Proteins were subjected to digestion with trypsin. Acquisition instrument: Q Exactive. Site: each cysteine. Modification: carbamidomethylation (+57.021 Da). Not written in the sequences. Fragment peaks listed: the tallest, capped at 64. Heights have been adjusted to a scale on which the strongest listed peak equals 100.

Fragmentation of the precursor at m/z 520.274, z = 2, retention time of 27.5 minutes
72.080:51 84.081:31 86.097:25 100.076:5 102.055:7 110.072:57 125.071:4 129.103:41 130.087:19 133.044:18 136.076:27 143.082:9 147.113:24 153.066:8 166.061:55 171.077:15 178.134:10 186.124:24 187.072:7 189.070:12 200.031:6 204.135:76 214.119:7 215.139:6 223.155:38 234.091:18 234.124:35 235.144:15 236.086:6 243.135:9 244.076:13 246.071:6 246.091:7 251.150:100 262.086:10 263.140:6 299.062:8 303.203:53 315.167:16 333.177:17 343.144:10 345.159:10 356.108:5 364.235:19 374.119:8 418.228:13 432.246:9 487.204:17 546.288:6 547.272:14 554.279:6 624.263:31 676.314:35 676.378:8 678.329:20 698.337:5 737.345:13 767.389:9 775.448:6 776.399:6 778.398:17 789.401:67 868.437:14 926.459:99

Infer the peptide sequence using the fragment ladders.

With m/z 520.274 and charge 2+, the precursor has a neutral mass of 1038.533 Da.

Reading from the C-terminal end, the y series starts at water plus a proton (19.018):
y1 147.113: +128.095 = K
y2 204.135: +57.022 = G
y3 303.203: +99.068 = V
y4 418.228: +115.025 = D
y5 547.272: +129.044 = E
y6 676.314: +129.042 = E
y7 789.401: +113.087 = L/I
y8 926.459: +137.058 = H
Delta (MH+ - last y): 113.08 = L/I

Here is the b series, read from the N-terminus and starting from a proton (1.007):
b2 251.150: +250.143 = a mass that would fit H + L/I
b3 364.235: +113.085 = L/I
b ion 737.345: +373.110 = a stretch of undetermined residues
Between the last b ion and the whole peptide (MH+ - H2O): 284.19 = a mass that would fit K + R

The assignment is IHLEEDVGK, and calculation gives its mass as 1038.535 Da. The mass differences alone cannot distinguish L from I.

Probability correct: 0.99
Fragment matches:
ion	m/z
b2	251.150
y8	926.459
y2	204.135
y7	789.401
immonium H	110.072
y3	303.203
immonium V	72.080
y1-H2O	129.103
a2	223.155
y6	676.314
immonium K-NH3	84.081
immonium L/I	86.097
y2-H2O	186.124
y1	147.113
y1-NH3	130.087
b3	364.235
int LEED	487.204
y5	547.272
y4	418.228
b6	737.345
int LE	243.135
int EED	374.119
immonium E	102.055
int LE-CO	215.139
int EED-H2O	356.108
Probable co-eluting peptide: CTVMNVEGK/2 at m/z 519.24, with b2 262.086, y3 333.177, y4 432.246, y5 546.288, y7 776.399